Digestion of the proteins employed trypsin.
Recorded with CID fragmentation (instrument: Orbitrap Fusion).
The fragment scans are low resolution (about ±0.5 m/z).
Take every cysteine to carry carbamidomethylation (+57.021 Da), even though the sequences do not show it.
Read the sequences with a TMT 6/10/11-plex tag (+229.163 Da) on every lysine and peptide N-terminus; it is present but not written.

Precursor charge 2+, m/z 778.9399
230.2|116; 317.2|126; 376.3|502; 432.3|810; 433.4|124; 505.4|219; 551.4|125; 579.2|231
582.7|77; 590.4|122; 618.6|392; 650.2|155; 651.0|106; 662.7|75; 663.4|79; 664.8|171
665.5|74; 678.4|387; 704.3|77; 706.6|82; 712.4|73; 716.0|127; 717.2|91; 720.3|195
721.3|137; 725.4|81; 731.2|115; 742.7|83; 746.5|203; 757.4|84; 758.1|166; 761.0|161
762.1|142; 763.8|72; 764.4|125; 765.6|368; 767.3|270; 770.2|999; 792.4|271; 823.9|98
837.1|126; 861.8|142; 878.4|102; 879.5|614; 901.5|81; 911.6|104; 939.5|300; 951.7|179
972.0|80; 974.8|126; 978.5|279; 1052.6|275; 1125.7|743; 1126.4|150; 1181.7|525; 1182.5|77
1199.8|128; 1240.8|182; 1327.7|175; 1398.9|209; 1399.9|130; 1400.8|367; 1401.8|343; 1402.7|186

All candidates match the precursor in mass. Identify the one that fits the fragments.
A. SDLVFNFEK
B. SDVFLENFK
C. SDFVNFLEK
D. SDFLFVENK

C, SDFVNFLEK. Compare the matched b and y ions: 8 for A, 8 for B, 16 for C and 9 for D.

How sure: firm
Annotation: {"376.3": "y1", "505.4": "y2", "618.6": "y3", "765.6": "y4", "879.5": "y5", "978.5": "y6", "1125.7": "y7", "1240.8": "y8", "317.2": "b1", "432.3": "b2", "579.2": "b3", "678.4": "b4", "792.4": "b5", "939.5": "b6", "1052.6": "b7", "1181.7": "b8", "551.4": "a3", "764.4": "a5", "770.2": "precursor-H2O²⁺", "433.4": "b2 13C"}